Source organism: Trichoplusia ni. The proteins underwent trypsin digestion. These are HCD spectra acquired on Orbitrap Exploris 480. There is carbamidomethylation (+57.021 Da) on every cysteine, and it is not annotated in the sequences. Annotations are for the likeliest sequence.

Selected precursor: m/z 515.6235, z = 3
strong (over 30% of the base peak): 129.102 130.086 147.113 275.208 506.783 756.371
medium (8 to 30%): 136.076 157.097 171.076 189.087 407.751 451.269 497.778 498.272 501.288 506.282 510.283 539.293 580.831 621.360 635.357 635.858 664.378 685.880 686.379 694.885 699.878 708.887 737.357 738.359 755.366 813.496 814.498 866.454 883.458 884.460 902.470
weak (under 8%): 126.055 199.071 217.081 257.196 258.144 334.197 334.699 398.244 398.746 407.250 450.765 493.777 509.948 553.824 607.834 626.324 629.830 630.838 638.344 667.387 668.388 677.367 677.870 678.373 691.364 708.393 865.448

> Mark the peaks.
y1 +K at 147.113, y10++ at 580.831, y11++ +D at 638.344, y12++ +L at 694.885, b1 +[Carbamyl]-I at 157.097, b10++ at 553.824, b11++ +Y at 635.357, b12++ +E at 699.878, y1-NH3 at 130.086, y2-H2O at 258.144, y9-H2O++ at 493.777, y11-NH3++ at 629.830, y12-H2O++ at 685.880, y12-NH3++ at 686.379, b12-NH3++ at 691.364, a1 at 129.102, prec-NH3+++ at 509.948, immonium Y at 136.076, prec-NH3+++ 13C at 510.283, b11++ 13C at 635.858

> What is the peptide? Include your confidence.
[Carbamyl]-ILDRPAGRLAYEK (confidence 85%)